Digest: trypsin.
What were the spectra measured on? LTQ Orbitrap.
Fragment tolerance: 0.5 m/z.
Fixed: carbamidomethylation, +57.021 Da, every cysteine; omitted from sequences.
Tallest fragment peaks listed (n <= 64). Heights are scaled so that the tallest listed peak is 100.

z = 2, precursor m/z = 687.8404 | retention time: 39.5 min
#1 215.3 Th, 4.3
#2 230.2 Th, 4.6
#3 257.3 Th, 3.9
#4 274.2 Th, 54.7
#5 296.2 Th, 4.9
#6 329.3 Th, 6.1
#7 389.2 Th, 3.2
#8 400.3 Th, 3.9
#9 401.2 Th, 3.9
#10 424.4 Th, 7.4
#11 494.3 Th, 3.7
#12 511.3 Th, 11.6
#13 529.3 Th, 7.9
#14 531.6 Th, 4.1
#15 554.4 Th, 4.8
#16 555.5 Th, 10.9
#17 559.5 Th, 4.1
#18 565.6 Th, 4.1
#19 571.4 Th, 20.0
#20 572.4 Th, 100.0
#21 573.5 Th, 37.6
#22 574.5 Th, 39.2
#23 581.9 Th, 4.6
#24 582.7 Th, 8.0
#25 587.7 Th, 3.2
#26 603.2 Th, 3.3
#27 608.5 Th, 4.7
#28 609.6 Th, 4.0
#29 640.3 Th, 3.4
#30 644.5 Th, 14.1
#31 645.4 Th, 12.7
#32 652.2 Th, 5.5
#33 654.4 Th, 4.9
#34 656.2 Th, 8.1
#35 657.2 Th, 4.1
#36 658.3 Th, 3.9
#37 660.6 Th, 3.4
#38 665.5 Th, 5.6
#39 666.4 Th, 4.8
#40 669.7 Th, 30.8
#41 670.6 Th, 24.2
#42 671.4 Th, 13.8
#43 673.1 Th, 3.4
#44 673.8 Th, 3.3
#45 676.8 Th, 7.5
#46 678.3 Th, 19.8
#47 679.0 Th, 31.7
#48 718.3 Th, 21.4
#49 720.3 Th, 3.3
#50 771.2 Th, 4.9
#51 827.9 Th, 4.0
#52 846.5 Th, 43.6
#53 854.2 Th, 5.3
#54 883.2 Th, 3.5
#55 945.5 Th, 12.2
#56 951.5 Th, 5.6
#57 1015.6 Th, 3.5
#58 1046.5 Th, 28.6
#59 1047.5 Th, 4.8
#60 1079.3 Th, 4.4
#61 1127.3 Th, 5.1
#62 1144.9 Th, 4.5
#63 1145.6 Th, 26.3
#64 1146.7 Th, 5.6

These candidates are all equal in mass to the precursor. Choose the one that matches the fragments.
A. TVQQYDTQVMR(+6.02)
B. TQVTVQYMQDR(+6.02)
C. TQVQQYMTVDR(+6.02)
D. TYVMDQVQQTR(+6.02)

B: TQVTVQYMQDR(+6.02). Matched b and y ion counts: 4 for A, 15 for B, 7 for C and 1 for D.

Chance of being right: 0.99
Ion assignments: 846.5 -> y6+, 679.0 -> precursor-H2O++, 1046.5 -> y8+, 1145.6 -> y9+, 718.3 -> y5+, 945.5 -> y7+, 511.3 -> b5-H2O+, 555.5 -> y4+, 529.3 -> b5+, 329.3 -> b3+, 1146.7 -> y9+ iso1, 951.5 -> b8+, 296.2 -> y2+, 1047.5 -> y8+ iso1, 230.2 -> b2+, 640.3 -> b6-NH3+